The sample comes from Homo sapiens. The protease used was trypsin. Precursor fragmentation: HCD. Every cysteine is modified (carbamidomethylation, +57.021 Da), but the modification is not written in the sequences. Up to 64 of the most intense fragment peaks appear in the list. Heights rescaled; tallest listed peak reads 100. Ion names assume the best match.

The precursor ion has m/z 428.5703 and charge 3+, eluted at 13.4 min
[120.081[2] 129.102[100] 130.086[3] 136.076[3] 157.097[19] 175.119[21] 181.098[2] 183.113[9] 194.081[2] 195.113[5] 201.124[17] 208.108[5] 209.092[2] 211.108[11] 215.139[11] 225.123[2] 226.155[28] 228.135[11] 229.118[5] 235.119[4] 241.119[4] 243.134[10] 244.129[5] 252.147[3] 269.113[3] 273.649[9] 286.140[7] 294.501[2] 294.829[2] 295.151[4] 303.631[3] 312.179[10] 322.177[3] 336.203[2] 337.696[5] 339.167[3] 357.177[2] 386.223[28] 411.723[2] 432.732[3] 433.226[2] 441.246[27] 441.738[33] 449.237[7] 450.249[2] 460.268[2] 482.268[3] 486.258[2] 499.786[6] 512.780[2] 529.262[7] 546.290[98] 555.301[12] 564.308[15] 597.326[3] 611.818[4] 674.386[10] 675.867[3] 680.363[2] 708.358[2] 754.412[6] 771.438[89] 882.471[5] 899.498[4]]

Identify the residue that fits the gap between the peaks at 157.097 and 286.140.
The interval measures 129.043 and matches glutamate (E), residue mass 129.043.

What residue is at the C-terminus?
Arginine, i.e. R.

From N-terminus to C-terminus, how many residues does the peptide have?
Peptide length = 10 residues.

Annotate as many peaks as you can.
a1+: 129.102
y4+: 546.290
y6+: 771.438
y7-NH3++: 441.738
int. PK: 226.155
y6++: 386.223
y1+: 175.119
b1+: 157.097
int. EV-CO: 201.124
y9++: 564.308
b9++: 555.301
int. VQ: 228.135
int. EV-H2O: 211.108
y5+: 674.386
y2+: 312.179
y4++: 273.649
b2+: 286.140
y3+: 449.237
y4-NH3+: 529.262
y6-NH3+: 754.412
y8++: 499.786
y5++: 337.696
y7-NH3+: 882.471
int. EV: 229.118
y2-NH3+: 295.151
y7+: 899.498
int. PH: 235.119
int. EVQ-H2O: 339.167
int. PKPHH: 597.326
int. EVQ: 357.177
int. PKPH: 460.268
y3++: 225.123
y7++: 450.249

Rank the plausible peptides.
[Carbamyl]-IEVQPKPHHR
Estimated probability: 99%

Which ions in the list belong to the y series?
y1, y2, y3, y4, y5, y6, y7, y8 and y9.

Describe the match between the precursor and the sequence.
Calculation gives m/z 428.5704, hence an error of -0.3 ppm.

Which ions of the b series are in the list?
b1, b2 and b9.

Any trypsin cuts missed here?
There are none.